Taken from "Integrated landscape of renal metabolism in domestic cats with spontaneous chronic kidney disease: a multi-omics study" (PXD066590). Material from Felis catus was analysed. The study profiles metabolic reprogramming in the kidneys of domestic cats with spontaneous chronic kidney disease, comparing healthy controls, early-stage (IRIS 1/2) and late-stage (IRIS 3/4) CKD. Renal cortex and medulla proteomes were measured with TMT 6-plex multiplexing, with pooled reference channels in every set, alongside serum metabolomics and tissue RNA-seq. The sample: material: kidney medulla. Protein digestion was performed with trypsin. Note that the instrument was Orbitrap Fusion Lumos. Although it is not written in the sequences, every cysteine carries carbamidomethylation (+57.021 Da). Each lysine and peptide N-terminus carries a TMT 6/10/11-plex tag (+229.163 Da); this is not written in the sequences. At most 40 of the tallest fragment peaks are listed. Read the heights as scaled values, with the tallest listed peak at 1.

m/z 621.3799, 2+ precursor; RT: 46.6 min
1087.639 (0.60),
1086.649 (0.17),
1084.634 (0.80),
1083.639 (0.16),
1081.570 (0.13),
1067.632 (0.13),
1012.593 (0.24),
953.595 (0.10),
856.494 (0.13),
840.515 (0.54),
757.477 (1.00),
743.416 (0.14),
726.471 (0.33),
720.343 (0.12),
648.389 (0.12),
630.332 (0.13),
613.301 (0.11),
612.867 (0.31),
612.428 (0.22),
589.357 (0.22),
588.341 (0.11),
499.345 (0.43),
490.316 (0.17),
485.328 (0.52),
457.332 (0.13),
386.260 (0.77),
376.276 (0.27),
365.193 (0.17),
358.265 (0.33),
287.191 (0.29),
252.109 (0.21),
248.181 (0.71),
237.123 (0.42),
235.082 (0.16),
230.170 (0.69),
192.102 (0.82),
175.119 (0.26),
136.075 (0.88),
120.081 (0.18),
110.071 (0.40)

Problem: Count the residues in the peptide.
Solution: Peptide length = 9 residues.

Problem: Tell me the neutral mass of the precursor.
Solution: 1240.745 Da, the result of (m/z minus 1.00728) times 2.

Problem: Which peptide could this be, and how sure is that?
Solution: GVLINNINR
Estimated confidence: 99%

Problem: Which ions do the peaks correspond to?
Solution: y1 at 175.119, y5 at 630.332, y6 at 743.416, y7 at 856.494, b1 at 287.191, b2 at 386.260, b3 at 499.345, b4 at 612.428, b5 at 726.471, b6 at 840.515, b7 at 953.595, b8 at 1067.632, y5-NH3 at 613.301, a2 at 358.265, prec-NH3++ at 612.867, intact tag at 230.170

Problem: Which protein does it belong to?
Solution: Eukaryotic translation initiation factor 2 subunit 1 (EIF2S1, A0ABI8AB23), residues 174 to 182.